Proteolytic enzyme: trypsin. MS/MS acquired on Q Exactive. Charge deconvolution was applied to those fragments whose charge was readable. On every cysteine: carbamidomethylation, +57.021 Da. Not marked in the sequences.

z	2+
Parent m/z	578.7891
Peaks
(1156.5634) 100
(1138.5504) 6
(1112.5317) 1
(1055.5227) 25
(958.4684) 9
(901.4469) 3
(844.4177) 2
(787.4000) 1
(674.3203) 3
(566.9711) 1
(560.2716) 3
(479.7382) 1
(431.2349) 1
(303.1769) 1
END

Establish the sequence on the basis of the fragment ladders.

Since the precursor at m/z 578.7891 has charge 2+, its neutral mass is 1155.564 Da.

Here is the y series, read from the C-terminus and starting from water plus a proton (19.018):
y? 303.1769: +284.1591 = a gap that could be Q + R
y? 431.2349: +128.0580 = Q
y? 560.2716: +129.0367 = E
y? 674.3203: +114.0487 = N
y? 787.4000: +113.0797 = L/I
y? 844.4177: +57.0177 = G
y? 901.4469: +57.0292 = G
y? 958.4684: +57.0215 = G
y? 1055.5227: +97.0543 = P
From the last y ion to the whole peptide (MH+): 101.05 = T

Reading, N- to C-terminus: TPGGGLNEQ(284.1591 Da) (unresolved stretches are given as masses). L = Leu or Ile.

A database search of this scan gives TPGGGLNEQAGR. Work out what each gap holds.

AGR weighs 284.160, for the gap of 284.1591.
The peptide's calculated mass is 1155.563 Da.

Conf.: near certain
Annotation:
* 1156.5634 = precursor+
* 1055.5227 = y11+
* 958.4684 = y10+
* 674.3203 = y6+
* 901.4469 = y9+
* 560.2716 = y5+
* 844.4177 = y8+
* 431.2349 = y4+
* 479.7382 = y10++
* 303.1769 = y3+
* 787.4000 = y7+